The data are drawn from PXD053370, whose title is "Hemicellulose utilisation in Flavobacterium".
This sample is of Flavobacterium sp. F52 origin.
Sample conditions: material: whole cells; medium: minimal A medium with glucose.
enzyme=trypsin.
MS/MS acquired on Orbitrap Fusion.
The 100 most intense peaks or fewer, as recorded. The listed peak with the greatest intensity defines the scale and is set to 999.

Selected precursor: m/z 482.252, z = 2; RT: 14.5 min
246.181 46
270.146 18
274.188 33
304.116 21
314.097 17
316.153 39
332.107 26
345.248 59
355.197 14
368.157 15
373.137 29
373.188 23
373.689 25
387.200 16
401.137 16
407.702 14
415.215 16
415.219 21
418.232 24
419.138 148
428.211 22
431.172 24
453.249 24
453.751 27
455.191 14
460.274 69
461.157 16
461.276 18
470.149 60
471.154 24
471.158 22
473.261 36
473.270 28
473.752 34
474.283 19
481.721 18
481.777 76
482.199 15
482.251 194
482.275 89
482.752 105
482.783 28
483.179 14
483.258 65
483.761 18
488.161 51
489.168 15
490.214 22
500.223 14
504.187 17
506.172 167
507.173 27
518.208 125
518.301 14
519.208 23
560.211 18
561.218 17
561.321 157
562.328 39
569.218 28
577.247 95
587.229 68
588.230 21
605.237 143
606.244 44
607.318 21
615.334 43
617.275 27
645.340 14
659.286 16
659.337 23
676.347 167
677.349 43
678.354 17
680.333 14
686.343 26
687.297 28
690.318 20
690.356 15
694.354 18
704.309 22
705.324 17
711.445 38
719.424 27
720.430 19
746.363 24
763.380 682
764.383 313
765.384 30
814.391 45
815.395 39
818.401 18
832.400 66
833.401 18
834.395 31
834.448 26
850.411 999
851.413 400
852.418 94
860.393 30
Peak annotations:
246.181	y2
345.248	y3
460.274	y4
561.321	y5
676.347	y6
763.380	y7
850.411	y8
373.188	y7-H2O 2+
832.400	y8-H2O
270.146	b3-H2O
482.251	precursor 2+
314.097	DTD-H2O internal
332.107	DTD internal
415.215	TDVV internal
419.138	SDTD internal
431.172	DTDV internal
461.276	y4 isotope
482.752	precursor 2+ isotope
562.328	y5 isotope
677.349	y6 isotope
764.383	y7 isotope
765.384	y7 2nd isotope
833.401	y8-H2O isotope
851.413	y8 isotope
852.418	y8 2nd isotope
Top hit: LSSDTDVVK (0.99)
PTMs: none; Formula: C40H70N10O17; Monoisotopic mass: 962.4920 Da; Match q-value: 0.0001; Neutral mass: 962.489 Da; Order not shown by the fragments: V8-K9
Likely interfering peptide: ERAGFEVR/2 at m/z 482.25, with y2 274.188, y5 607.318, y6 678.354, b6 690.318, y7 834.448